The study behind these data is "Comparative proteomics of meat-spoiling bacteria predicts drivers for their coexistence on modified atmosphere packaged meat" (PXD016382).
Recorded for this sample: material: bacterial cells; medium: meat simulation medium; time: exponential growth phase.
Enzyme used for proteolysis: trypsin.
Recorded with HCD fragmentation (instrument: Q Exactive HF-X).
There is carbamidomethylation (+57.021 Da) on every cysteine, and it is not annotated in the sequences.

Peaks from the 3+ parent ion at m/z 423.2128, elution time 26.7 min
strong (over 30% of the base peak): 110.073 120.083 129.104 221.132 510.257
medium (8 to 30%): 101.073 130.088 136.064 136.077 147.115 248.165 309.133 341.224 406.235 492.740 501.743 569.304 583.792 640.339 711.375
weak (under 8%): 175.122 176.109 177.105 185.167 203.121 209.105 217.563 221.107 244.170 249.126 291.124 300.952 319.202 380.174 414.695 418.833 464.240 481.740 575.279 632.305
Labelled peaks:
ion	m/z
y1 +K	147.115
y2 +T	248.165
y3 +A	319.202
y4 +S	406.235
y5 +Y	569.304
y6 +A	640.339
y7 +A	711.375
y9++ +NH	481.740
y10++ +G	510.257
y11++ +F	583.792
b2 +TF	249.126
y1-H2O	129.104
y1-NH3	130.088
y10-NH3++	501.743
y11-NH3++	575.279
a2	221.132
int. HA	209.105
int. GNH	309.133
int. GNHA	380.174
immonium H	110.073
immonium F	120.083
immonium Y	136.077
Peptide call: TFGNHAAYSATK (confident)
Mods: none
Elemental formula: C56H82N16O18
Calculated mass: 1266.5993 Da
Error: +13.6 ppm
Cleavages seen: 10 of 11
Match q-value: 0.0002
Neutral mass: 1266.617 Da
Residues whose order the peaks leave open: N4-H5